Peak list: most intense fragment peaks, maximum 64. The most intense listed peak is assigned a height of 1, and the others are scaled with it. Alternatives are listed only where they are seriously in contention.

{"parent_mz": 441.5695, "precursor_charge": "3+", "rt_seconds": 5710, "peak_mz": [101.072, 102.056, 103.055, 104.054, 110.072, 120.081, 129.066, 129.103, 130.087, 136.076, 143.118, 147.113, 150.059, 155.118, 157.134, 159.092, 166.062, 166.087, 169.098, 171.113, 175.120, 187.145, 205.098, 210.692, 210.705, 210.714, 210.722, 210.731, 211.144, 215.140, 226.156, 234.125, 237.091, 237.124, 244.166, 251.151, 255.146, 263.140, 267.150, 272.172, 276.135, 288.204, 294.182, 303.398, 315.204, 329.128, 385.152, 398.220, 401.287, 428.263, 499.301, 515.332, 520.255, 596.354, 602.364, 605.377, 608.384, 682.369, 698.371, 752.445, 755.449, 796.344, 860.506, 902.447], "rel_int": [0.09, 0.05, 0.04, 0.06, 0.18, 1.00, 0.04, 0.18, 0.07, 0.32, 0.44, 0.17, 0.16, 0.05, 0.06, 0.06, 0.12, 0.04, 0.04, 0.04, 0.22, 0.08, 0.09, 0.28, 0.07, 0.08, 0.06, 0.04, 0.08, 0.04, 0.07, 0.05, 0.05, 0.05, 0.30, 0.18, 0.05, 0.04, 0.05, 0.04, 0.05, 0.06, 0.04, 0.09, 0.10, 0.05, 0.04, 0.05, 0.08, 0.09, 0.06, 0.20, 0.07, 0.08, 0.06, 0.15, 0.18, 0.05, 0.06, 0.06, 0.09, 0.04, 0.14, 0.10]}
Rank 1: GIIHFNYYAPK (0.99)
Theoretical neutral mass: 1321.6819 Da; Bonds covered: 7 of 10; Taxon: Drosophila melanogaster; Observed mass: 1321.687 Da
Matched peaks: {"imm H": 110.07, "imm F": 120.08, "y1-H2O": 129.10, "y1-NH3": 130.09, "imm Y": 136.08, "a2": 143.12, "y1": 147.11, "int. AP": 169.10, "b2": 171.11, "y2-H2O": 226.16, "y2": 244.17, "int. IH": 251.15, "y3": 315.20, "int. IHF": 398.22, "y8^2": 520.26, "b6": 682.37, "y7": 902.45}

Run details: Sample from Drosophila melanogaster. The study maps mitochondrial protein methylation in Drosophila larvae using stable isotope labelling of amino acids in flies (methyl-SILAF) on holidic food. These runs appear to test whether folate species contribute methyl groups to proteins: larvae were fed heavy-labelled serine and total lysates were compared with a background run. Protease: trypsin. The technique used to fragment the peptides was HCD.